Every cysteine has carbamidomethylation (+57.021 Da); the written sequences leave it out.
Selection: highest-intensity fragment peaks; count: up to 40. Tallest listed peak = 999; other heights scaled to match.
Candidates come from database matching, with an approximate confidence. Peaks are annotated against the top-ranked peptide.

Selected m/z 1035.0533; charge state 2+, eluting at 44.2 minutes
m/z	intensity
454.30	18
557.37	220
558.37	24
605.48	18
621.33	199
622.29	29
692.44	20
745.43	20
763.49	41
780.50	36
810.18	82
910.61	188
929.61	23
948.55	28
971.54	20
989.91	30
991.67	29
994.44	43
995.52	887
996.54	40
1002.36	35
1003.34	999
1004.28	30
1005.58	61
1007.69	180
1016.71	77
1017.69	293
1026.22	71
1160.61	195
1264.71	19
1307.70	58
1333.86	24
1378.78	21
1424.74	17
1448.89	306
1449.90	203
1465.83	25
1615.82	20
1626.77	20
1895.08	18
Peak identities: 621.33 is y(5), 1615.82 is y(13), 454.30 is b(4), 929.61 is b(8), 1333.86 is b(11) +QYL, 1448.89 is b(12) +D, 810.18 is b(14)^2+ +GL, 1895.08 is b(16) +M[Oxidation]E, 994.44 is y(8)-18, 995.52 is y(8)-17, 1026.22 is prec-18^2+, 622.29 is y(5) iso1, 996.54 is y(8)-17 iso1, 1449.90 is b(12) iso1
Potential peptides:
#1 LAIRPQHLQYLDGLM[Oxidation]ER (confidence 90%)
PTMs: oxidation on M15; Monoisotopic mass: 2068.0888 Da; Mass error: +1.6 ppm; Bonds covered: 6 of 16; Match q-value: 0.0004; Source protein: YCII-related domain-containing protein (H641_02653, U1F166); Taxon: Cutibacterium granulosum; Observed mass: 2068.092 Da; Residues whose order the peaks leave open: L1-R4, P5-L8, Q9-L11, G13-L14, M15-E16

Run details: Species of origin: Cutibacterium granulosum DSM 20700. The proteins were cleaved with trypsin. Mass spectrometer: Orbitrap Fusion Lumos. Fragmentation method: CID. Expect fragment mass errors of up to 0.5 m/z.